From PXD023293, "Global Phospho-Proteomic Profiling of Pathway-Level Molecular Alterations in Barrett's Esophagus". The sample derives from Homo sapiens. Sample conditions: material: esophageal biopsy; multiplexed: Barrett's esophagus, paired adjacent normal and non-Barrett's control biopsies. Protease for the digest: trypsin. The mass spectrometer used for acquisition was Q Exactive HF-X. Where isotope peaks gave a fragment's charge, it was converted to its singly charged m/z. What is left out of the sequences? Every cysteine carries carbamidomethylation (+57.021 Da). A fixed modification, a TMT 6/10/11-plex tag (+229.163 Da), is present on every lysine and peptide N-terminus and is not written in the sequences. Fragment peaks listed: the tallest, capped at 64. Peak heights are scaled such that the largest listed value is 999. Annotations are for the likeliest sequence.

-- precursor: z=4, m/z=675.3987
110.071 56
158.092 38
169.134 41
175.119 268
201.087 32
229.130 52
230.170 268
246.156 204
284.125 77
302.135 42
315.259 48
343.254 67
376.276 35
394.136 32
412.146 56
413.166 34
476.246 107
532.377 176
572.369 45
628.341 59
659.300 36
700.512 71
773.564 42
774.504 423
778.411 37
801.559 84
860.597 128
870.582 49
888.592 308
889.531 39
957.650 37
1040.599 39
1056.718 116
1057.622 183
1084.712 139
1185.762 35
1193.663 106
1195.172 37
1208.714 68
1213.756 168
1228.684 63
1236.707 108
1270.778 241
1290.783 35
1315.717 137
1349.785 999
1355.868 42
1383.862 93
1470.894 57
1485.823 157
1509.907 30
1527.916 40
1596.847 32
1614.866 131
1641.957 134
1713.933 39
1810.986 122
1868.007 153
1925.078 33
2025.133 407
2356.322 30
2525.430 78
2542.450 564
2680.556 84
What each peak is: y1 +R (175.119) | y2 +K (532.377) | y4 +LE (774.504) | y5 +D (889.531) | y7 +PA (1057.622) | y9 +GN (1228.684) | y10 +S (1315.717) | y12 +GL (1485.823) | y13 +E (1614.866) | y14 +V (1713.933) | y15 +P (1810.986) | y18 +KTS (2356.322) | b1 +L (343.254) | b2 +K (700.512) | b3 +T (801.559) | b4 +S (888.592) | b6 +PV (1084.712) | b7 +E (1213.756) | b8 +G (1270.778) | b9 +L (1383.862) | b10 +S (1470.894) | b11 +G (1527.916) | b12 +N (1641.957) | b15 +PAD (1925.078) | y1-NH3 (158.092) | y7-NH3 (1040.599) | y13-H2O (1596.847) | b4-H2O (870.582) | b11-H2O (1509.907) | a1 (315.259) | a3 (773.564) | a4 (860.597) | a6 (1056.718) | a7 (1185.762) | a9 (1355.868) | p²⁺ (1349.785) | PAD internal (284.125) | whole tag (230.170)
Ranked matches: {"LKTSPVEGLSGNPADLEKR": 0.99}
Modifications: only the fixed ones; Formula: C110[13C]12H207N28[15N]3O36; Monoisotopic mass: 2697.5634 Da; Error: +0.9 ppm; From protein: Plasma membrane calcium-transporting ATPase 4 (ATP2B4, P23634); Position in protein: 58-76; Neutral mass: 2697.566 Da; Order taken from the database: P13-A14, L16-E17